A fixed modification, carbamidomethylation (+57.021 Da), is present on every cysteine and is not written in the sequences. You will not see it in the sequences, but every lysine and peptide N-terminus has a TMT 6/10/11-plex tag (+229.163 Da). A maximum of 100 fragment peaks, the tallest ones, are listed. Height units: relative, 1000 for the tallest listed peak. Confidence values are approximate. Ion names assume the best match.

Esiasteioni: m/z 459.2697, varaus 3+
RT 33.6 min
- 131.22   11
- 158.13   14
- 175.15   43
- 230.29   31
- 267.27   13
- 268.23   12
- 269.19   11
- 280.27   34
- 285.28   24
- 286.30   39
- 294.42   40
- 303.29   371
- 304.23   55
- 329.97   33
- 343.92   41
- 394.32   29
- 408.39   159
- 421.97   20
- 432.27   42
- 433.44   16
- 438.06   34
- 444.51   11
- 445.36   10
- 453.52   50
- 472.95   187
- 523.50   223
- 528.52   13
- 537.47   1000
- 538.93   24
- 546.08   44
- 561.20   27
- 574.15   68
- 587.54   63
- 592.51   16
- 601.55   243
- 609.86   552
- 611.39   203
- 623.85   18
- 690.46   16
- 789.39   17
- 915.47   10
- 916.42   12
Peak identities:
175.15  y1
303.29  y2
432.27  y3
561.20  y4
789.39  y6
587.54  b1
294.42  b1²⁺
343.92  b2²⁺
408.39  b3²⁺
472.95  b4²⁺
537.47  b5²⁺
601.55  b6²⁺
285.28  y2-H2O
286.30  y2-NH3
453.52  precursor-H2O³⁺
433.44  y3 iso1
Ranking:
1. KVEEEQR (99%)
Elemental formula: C53[13C]8H104N14[15N]2O19 | Precursor mass error: -0.0 ppm | Bonds covered: 6 of 6 | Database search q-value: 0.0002 | From protein: Calnexin 1 (PAPYR_8154, A0ABQ8UFE8) | Residues: 406-412 | Species: Paratrimastix pyriformis | Observed mass: 1374.787 Da

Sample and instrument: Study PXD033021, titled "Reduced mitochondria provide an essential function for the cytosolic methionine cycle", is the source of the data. Material from Paratrimastix pyriformis was analysed. Sample conditions: material: cells; tmt channels: differential centrifugation subcellular fractions (LOPIT). Peptides were generated by digestion with trypsin. Fragmentation by CID; spectra measured on Orbitrap Fusion. Fragment m/z values are accurate only to about 0.5.